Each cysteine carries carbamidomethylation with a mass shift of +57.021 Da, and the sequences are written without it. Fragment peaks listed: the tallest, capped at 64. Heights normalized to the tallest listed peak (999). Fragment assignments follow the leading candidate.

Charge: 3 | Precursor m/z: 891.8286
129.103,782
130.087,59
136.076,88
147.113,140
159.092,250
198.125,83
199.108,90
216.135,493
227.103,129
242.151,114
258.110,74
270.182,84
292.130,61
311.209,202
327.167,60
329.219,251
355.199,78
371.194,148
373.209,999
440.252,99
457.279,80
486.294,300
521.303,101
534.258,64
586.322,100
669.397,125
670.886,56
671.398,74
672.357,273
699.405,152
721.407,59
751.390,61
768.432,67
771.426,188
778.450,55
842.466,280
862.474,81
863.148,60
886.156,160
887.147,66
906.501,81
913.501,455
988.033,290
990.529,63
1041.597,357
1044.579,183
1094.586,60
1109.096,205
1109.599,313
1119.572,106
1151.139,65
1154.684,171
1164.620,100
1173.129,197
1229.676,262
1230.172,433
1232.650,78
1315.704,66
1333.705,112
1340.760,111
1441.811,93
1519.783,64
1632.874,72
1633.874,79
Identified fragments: y1 = 147.113; y3 = 373.209; y4 = 486.294; y6 = 672.357; y7 = 771.426; y8 = 842.466; y9 = 913.501; y10 = 1041.597; y10++ = 521.303; y11 = 1154.684; y12 = 1340.760; y12++ = 670.886; y13 = 1441.811; y13++ = 721.407; y16++ = 906.501; y17++ = 988.033; y18++ = 1044.579; y19++ = 1109.096; y20++ = 1173.129; y21++ = 1229.676; b2 = 216.135; b3 = 329.219; b4 = 457.279; b5 = 586.322; b6 = 699.405; b7 = 862.474; b8 = 990.529; b9 = 1119.572; b10 = 1232.650; b11 = 1333.705; b12 = 1519.783; b13 = 1632.874; b19++ = 1094.586; b20++ = 1151.139; y1-H2O = 129.103; y1-NH3 = 130.087; y3-H2O = 355.199; y20-NH3++ = 1164.620; b2-H2O = 198.125; b2-NH3 = 199.108; b3-H2O = 311.209; b4-NH3 = 440.252; b11-H2O = 1315.704; b12-H2O++ = 751.390; p-NH3+++ = 886.156; int PE = 227.103; int LQ = 242.151; int QE = 258.110; int YQ = 292.130; int LQE = 371.194; int QEIY = 534.258; Imm-Y = 136.076; Imm-W = 159.092; y19++ M+1 = 1109.599; y21++ M+1 = 1230.172; b13 M+1 = 1633.874
Plausible peptides:
1. SKLQEIYQELTWLKAAVGELPEK, firm, 99%
PTMs: none
Mass error: +8.0 ppm
Backbone bonds with an ion: 19 of 22
From protein: CD209 antigen (CD209, Q9NNX6)
Position in protein: 141-163
Species: Homo sapiens
Precursor neutral mass: 2672.464 Da

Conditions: The specimen is from Homo sapiens. The enzyme used for digestion was trypsin. Fragmentation: HCD.